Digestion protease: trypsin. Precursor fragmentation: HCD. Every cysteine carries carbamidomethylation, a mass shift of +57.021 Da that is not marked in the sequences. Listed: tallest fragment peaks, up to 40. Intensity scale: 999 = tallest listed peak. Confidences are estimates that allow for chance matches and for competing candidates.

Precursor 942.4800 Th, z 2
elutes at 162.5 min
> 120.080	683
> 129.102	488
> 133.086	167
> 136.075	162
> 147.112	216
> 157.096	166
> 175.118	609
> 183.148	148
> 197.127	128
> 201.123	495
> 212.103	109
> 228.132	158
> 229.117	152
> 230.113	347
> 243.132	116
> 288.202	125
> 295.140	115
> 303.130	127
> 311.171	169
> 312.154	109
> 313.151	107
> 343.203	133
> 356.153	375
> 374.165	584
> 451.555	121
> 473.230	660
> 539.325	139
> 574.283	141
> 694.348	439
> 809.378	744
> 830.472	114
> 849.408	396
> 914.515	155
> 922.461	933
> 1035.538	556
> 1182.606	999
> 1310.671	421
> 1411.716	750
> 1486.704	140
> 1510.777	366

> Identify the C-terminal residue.
Arginine, R.

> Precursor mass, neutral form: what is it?
Neutral mass: 1882.945 Da; formula: (m/z − 1.00728) × 2.

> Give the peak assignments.
  175.118 y1 +R
  694.348 y5
  809.378 y6 +D
  922.461 y7 +L
  1035.538 y8 +I
  1182.606 y9 +F
  1310.671 y10 +Q
  1411.716 y11 +T
  1510.777 y12 +V
  374.165 b3 +(+43.01)-TTQ
  473.230 b4 +V
  574.283 b5 +T
  849.408 b7 +QF
  356.153 b3-H2O
  201.123 VT internal
  212.103 TQ-H2O internal
  228.132 QV internal
  229.117 LD internal
  230.113 TQ internal
  243.132 IE internal
  120.080 Imm-F
  136.075 Imm-Y

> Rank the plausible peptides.
(+43.01)-TTQVTQFILDNYIER [0.90]

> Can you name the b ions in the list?
b3, b4, b5 and b7.

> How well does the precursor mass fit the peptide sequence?
Error +1.6 ppm vs. calculated m/z 942.4785.